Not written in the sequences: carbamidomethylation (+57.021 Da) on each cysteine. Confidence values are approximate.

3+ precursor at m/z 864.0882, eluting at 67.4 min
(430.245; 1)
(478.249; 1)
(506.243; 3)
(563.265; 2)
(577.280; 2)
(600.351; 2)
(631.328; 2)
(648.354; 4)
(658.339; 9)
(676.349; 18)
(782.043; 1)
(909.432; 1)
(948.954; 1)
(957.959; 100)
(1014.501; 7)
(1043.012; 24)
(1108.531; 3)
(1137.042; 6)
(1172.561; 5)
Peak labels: [(909.432, "y17++"), (957.959, "y18++"), (1014.501, "y19++"), (1043.012, "y20++"), (1108.531, "y21++"), (1137.042, "y22++"), (1172.561, "y23++"), (782.043, "y23+++"), (506.243, "b5"), (563.265, "b6"), (676.349, "b7"), (948.954, "y18-H2O++"), (658.339, "b7-H2O"), (478.249, "a5"), (648.354, "a7")]
First choice: VFAGMGLPPITDEEVEAATYAHGSK, 0.90
PTMs: none
Molecular formula: C115H176N28O38S
Calculated monoisotopic mass: 2589.2421 Da
Explained intensity: 97%
Backbone bonds with an ion: 7 of 24
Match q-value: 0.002
Observed mass: 2589.243 Da
Cleavage: one end was not made by the enzyme
Residues the ladder does not order: V1-F2, P9-K25

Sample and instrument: The specimen is from Salmonella enterica subsp. enterica serovar Typhimurium str. LT2. Conditions of this sample: strain: LT2; treatment: DSSO cross-linker. enzyme=trypsin. Spectra from Orbitrap Fusion Lumos, fragmentation method CID.